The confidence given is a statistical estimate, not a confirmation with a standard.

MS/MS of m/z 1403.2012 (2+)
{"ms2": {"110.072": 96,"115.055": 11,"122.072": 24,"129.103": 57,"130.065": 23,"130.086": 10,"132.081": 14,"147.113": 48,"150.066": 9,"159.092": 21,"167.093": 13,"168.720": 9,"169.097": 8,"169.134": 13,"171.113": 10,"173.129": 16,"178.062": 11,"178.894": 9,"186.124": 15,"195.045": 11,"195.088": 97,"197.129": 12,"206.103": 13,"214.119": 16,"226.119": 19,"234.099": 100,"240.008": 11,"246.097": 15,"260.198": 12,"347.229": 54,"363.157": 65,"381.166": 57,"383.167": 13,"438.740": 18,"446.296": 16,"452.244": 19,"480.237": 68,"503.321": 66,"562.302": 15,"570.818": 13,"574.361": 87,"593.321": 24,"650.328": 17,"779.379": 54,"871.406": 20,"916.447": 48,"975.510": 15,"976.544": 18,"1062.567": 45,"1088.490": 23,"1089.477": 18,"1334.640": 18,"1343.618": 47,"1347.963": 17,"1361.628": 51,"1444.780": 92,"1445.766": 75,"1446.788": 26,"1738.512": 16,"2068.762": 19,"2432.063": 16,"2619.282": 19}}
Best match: HGWVLGEHGDSSVPVWSGMNVAGVSLK
Match probability: 0.99
Alternatives: none found
Monoisotopic mass: 2804.3704 Da
Error: +6.2 ppm
Explained intensity: 65%
Bonds covered: 15 of 26
Organism: Homo sapiens
Observed mass: 2804.388 Da
Order not fixed by the main ion series: H1-G2, G6-E7, G9-D10, S11-V13, P14-W16, S17-V21
Interpreted peaks: y1 at 147.113, y2 at 260.198, y3 at 347.229, y4 at 446.296, y5 at 503.321, y6 at 574.361, y11 at 1062.567, y14 at 1444.780, b2 at 195.088, b3 at 381.166, b4 at 480.237, b5 at 593.321, b7 at 779.379, b8 at 916.447, b10 at 1088.490, b13 at 1361.628, y1-H2O at 129.103, y1-NH3 at 130.086, b3-H2O at 363.157, b13-H2O at 1343.618, a2 at 167.093, a4 at 452.244, VP-CO internal at 169.134, LG internal at 171.113, NV-CO internal at 186.124, VP internal at 197.129, NV internal at 214.119, immonium H at 110.072, immonium W at 159.092

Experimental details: The analysed material came from Homo sapiens. Fragmentation was carried out by HCD.